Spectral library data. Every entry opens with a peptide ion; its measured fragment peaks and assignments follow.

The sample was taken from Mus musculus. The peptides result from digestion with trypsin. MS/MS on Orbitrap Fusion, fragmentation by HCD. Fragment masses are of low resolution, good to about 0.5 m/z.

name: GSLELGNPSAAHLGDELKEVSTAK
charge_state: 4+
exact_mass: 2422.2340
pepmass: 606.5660
ions:
- [127.09, 57, "b2-H2O"]
- [129.10, 78, "y1-H2O"]
- [147.14, 49, "y1"]
- [171.10, 60]
- [172.06, 78]
- [173.11, 75]
- [215.14, 211]
- [221.16, 143]
- [240.16, 277, "b3-H2O"]
- [243.12, 180]
- [258.16, 58, "b3"]
- [285.19, 77]
- [330.18, 29]
- [351.18, 78]
- [359.21, 42, "a4"]
- [369.19, 85, "b4-H2O"]
- [381.90, 49, "y7++"]
- [387.17, 118, "b4"]
- [406.26, 35, "y4"]
- [438.46, 87, "y8++"]
- [439.50, 35]
- [455.23, 28]
- [464.24, 44]
- [482.25, 39, "b5-H2O"]
- [552.71, 57]
- [577.41, 48]
- [579.33, 75]
- [584.93, 365, "y17+++"]
- [585.55, 899]
- [597.76, 49]
- [602.27, 92, "precursor-H2O++++"]
- [623.28, 134, "y18+++"]
- [636.49, 150]
- [642.16, 205, "y19+++"]
- [645.61, 94, "y12++"]
- [679.96, 207, "y20+++"]
- [714.08, 166, "y13++"]
- [717.06, 160]
- [749.54, 188, "y14++"]
- [750.46, 77]
- [785.21, 224, "y15++"]
- [785.94, 80]
- [828.66, 203, "y16++"]
- [867.61, 100]
- [868.56, 88]
- [877.22, 999, "y17++"]
- [878.15, 395]
- [879.08, 81]
- [934.13, 35, "y18++"]
- [962.76, 223, "y19++"]
- [963.46, 88]
- [964.27, 78]
- [968.15, 81]
- [969.09, 34]
- [1004.52, 25, "y9"]
- [1019.12, 24, "y20++"]
- [1024.75, 19]
- [1053.53, 28]
- [1119.70, 19, "y10"]
- [1176.61, 75, "y11"]
- [1177.63, 45, "y11 isotope"]
- [1178.63, 18]
- [1289.71, 34, "y12"]
- [1290.74, 26, "y12 isotope"]
Conf.: 0.99